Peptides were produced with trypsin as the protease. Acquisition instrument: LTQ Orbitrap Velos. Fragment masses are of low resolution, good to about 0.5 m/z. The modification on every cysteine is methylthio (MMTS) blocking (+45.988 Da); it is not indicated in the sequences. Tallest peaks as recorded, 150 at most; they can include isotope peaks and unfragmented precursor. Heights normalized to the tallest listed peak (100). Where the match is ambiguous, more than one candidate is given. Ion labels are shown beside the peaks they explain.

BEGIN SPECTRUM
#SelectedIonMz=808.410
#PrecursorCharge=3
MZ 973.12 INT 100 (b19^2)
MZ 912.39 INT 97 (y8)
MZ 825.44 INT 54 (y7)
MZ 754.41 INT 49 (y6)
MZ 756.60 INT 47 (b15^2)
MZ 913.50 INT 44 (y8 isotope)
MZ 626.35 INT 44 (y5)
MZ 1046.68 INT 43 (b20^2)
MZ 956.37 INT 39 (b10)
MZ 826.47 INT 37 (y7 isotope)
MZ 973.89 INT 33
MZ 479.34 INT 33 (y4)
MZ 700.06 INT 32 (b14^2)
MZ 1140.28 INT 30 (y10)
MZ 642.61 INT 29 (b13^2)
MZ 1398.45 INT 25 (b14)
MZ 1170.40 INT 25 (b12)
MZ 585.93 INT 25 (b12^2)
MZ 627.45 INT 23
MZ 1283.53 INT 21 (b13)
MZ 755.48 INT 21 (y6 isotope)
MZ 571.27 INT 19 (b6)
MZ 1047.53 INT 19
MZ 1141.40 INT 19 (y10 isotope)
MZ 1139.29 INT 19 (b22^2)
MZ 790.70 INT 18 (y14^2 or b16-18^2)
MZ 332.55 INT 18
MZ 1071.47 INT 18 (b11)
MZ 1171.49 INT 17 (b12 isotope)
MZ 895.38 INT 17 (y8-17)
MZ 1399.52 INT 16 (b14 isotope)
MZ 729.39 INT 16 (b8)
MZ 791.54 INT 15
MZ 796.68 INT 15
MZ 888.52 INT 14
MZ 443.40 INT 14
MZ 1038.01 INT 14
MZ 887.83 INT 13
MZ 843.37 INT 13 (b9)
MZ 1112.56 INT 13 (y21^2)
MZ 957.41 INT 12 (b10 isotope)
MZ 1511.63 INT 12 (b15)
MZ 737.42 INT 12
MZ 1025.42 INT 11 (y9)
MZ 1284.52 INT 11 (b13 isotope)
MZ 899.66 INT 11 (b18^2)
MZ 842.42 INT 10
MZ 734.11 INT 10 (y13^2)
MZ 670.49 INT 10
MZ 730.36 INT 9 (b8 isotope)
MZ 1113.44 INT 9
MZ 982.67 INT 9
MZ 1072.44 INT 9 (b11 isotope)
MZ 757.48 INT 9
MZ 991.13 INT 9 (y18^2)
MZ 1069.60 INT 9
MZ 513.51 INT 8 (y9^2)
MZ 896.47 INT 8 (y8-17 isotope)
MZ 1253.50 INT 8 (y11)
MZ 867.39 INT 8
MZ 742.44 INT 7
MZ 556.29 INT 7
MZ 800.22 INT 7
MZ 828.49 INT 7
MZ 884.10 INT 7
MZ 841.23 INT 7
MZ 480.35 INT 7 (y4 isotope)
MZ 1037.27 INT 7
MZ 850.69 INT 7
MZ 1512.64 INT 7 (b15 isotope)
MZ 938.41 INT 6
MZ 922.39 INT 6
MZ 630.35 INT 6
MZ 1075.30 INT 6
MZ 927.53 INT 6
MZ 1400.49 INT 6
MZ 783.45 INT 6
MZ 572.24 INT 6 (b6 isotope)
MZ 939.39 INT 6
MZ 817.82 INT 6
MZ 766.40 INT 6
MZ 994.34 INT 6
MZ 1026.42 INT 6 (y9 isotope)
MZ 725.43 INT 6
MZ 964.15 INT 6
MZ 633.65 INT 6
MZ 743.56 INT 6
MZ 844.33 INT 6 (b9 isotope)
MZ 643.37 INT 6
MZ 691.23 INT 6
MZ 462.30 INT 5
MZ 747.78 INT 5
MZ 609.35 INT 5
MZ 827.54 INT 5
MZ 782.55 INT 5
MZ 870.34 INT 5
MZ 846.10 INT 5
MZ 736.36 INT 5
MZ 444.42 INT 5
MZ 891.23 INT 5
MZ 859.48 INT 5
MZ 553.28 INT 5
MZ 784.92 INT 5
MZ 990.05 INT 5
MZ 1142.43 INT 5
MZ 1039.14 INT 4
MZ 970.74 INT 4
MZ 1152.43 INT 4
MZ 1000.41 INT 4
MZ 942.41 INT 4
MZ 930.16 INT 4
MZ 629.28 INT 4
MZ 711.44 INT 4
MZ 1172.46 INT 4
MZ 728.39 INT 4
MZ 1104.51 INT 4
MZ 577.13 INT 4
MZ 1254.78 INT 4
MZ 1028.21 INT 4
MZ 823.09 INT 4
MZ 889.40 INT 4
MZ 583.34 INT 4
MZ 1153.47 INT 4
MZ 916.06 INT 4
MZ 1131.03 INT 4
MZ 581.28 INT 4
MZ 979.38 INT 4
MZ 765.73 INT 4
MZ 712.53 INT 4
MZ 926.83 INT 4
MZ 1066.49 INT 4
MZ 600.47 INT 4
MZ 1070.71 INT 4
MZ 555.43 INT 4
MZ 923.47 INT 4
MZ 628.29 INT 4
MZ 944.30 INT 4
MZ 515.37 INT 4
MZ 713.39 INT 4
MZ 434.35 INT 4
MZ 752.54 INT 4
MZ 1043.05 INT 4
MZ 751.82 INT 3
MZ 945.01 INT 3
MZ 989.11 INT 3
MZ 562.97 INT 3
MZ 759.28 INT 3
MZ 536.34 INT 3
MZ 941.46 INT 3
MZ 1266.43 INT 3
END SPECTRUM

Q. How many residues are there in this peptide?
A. Number of residues: 23.

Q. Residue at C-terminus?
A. K, lysine.

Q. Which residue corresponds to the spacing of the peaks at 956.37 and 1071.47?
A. Gap 115.10: aspartate (D), residue mass 115.03.

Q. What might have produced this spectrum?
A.
#1 AQSGVQSANIDVIDISAQFFGQK | very strong, 99%

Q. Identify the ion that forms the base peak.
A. m/z 973.12 corresponds to b19^2, i.e. the first 19 residues (AQSGVQSANIDVIDISAQF), charge 2+.

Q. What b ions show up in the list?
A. b6, b8, b9, b10, b11, b12, b13, b14, b15, b18, b19, b20 and b22.

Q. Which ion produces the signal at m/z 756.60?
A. The m/z 756.60 peak is b15^2, meaning the first 15 residues (AQSGVQSANIDVIDI), charge 2+.

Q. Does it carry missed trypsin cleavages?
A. No missed cleavages.